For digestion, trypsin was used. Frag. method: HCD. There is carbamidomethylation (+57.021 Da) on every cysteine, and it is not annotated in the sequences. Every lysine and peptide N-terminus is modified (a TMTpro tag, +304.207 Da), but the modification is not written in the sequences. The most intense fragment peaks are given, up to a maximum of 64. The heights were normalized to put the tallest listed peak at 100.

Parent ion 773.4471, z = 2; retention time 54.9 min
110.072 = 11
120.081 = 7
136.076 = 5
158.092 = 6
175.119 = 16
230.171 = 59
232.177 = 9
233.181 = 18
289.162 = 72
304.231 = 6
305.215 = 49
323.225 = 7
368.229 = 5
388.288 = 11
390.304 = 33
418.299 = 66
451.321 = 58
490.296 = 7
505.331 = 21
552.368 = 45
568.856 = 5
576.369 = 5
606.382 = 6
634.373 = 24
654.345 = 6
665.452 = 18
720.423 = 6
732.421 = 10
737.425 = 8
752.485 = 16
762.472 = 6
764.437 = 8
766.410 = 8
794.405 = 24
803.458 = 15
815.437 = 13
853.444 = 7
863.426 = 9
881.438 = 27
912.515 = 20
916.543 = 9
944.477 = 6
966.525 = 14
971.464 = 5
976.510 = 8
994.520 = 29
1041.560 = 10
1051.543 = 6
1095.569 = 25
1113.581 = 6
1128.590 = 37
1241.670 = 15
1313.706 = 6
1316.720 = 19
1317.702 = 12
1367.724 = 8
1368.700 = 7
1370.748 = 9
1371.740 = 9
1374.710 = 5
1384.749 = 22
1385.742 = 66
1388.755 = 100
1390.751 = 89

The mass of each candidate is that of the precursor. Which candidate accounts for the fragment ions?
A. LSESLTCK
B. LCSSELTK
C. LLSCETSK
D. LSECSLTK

Best fit: D
For the b and y ions, the match counts are 8 for A, 8 for B, 4 for C and 14 for D.

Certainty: 0.99
Labelled peaks: 305.215 (intact tag) | 368.229 (y(4)-NH3²⁺) | 390.304 (a(1)) | 418.299 (b(1)) | 451.321 (y(1)) | 505.331 (b(2)) | 552.368 (y(2)) | 606.382 (a(3)) | 634.373 (b(3)) | 665.452 (y(3)) | 752.485 (y(4)) | 764.437 (precursor-H2O²⁺) | 766.410 (a(4)) | 794.405 (b(4)) | 853.444 (a(5)) | 863.426 (b(5)-H2O) | 881.438 (b(5)) | 912.515 (y(5)) | 966.525 (a(6)) | 976.510 (b(6)-H2O) | 994.520 (b(6)) | 1041.560 (y(6)) | 1095.569 (b(7)) | 1128.590 (y(7))